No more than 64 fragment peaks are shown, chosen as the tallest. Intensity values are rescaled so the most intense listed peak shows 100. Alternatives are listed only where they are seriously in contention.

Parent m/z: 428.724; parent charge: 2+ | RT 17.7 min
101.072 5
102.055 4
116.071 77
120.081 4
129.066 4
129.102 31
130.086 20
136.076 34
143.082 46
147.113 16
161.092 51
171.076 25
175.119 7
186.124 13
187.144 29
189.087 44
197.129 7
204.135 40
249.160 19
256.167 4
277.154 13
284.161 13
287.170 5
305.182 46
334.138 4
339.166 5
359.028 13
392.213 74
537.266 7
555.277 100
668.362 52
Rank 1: STIYSTGK
ID confidence: 0.99
Other possibilities: none in contention
Molecular formula: C37H61N9O14 | Calculated monoisotopic mass: 855.4338 Da | Intensity explained: 74% | Backbone bonds with an ion: 6 of 7 | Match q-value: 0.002 | Protein: Angiotensin-converting enzyme 2 (ACE2, Q9BYF1) | Taxon: Homo sapiens | Precursor neutral mass: 855.433 Da | Specificity: one end was not made by the enzyme
Peak labels:
101.072 5 unassigned
102.055 4 unassigned
116.071 77 unassigned
120.081 4 unassigned
129.066 4 unassigned
129.102 31 y1-18
130.086 20 y1-17
136.076 34 immonium Y
143.082 46 unassigned
147.113 16 y1
161.092 51 a2
171.076 25 b2-18
175.119 7 unassigned
186.124 13 y2-18
187.144 29 unassigned
189.087 44 b2
197.129 7 unassigned
204.135 40 y2
249.160 19 int(IY-28)
256.167 4 unassigned
277.154 13 int(IY)
284.161 13 b3-18
287.170 5 y3-18
305.182 46 y3
334.138 4 unassigned
339.166 5 unassigned
359.028 13 unassigned
392.213 74 y4
537.266 7 y5-18
555.277 100 y5
668.362 52 y6

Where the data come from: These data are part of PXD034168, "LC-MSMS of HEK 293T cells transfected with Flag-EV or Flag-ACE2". In terms of species, the sample is from Homo sapiens. Digestion enzyme: trypsin. Instrument: Q Exactive HF (fragmentation by HCD).